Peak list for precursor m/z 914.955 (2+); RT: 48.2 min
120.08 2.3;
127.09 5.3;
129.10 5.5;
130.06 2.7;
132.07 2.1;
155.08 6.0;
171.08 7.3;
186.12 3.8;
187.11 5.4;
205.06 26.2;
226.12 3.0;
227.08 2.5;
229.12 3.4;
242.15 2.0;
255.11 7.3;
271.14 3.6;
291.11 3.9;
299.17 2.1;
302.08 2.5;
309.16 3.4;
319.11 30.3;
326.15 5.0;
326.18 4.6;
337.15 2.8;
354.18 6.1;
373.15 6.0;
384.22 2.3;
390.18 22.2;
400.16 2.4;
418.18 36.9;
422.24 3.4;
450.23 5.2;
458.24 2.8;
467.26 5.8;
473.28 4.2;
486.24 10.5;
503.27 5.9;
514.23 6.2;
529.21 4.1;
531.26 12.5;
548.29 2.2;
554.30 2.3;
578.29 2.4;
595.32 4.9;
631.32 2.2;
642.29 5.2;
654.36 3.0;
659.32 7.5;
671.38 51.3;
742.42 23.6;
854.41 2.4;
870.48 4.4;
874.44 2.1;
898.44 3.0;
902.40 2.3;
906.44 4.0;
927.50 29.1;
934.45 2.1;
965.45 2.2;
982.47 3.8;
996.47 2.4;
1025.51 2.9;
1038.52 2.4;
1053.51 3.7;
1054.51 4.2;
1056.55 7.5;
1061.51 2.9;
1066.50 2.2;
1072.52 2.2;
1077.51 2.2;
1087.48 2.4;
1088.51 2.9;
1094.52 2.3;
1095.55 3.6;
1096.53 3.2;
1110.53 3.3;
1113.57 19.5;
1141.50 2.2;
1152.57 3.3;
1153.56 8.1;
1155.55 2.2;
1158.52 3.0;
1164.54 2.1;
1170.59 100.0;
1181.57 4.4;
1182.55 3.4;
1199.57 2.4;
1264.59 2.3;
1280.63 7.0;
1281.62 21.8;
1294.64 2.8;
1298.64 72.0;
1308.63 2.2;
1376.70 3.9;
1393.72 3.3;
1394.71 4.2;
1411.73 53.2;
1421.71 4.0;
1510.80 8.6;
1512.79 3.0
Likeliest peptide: M(ox)GNVLQGGEGQAPTRQAV, very high, 99%
PTMs: oxidation on M1 | Calculated monoisotopic mass: 1827.8897 Da | Backbone bonds with an ion: 12 of 17 | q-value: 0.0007 | Taxon: Homo sapiens | Precursor neutral mass: 1827.895 Da | Stretches of unproven order: M1-G2, P13-T14, R15-V18
Labelled peaks: y4 (473.28) | y6 (671.38) | y7 (742.42) | y8 (870.48) | y9 (927.50) | y10 (1056.55) | y11 (1113.57) | y12 (1170.59) | y13 (1298.64) | y14 (1411.73) | y15 (1510.80) | b2 (205.06) | b3 (319.11) | b4 (418.18) | b5 (531.26) | b6 (659.32) | b9 (902.40) | b11 (1087.48) | b12 (1158.52) | y3-H2O (299.17) | y6-NH3 (654.36) | y11-H2O (1095.55) | y11-NH3 (1096.53) | y11-H2O++ (548.29) | y12-H2O (1152.57) | y12-NH3 (1153.56) | y13-H2O (1280.63) | y13-NH3 (1281.62) | y14-H2O (1393.72) | y14-NH3 (1394.71) | b3-CH4SO (255.11) | b3-NH3 (302.08) | b4-CH4SO (354.18) | b4-H2O (400.16) | b5-CH4SO (467.26) | b5-NH3 (514.23) | b6-CH4SO (595.32) | b6-NH3 (642.29) | b12-CH4SO (1094.52) | b12-NH3 (1141.50) | a3 (291.11) | a4 (390.18) | a5 (503.27) | a6 (631.32) | precursor-NH3++ (906.44) | int. LQ (242.15) | int. GNV (271.14) | int. GNVL (384.22) | int. PTRQA (554.30)

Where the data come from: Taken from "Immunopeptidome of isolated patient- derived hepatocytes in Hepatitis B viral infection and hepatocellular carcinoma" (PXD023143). The sample was prepared from Homo sapiens. Enzyme field: none; sample not digested. Spectra were acquired by HCD fragmentation; the instrument was Orbitrap Fusion Lumos.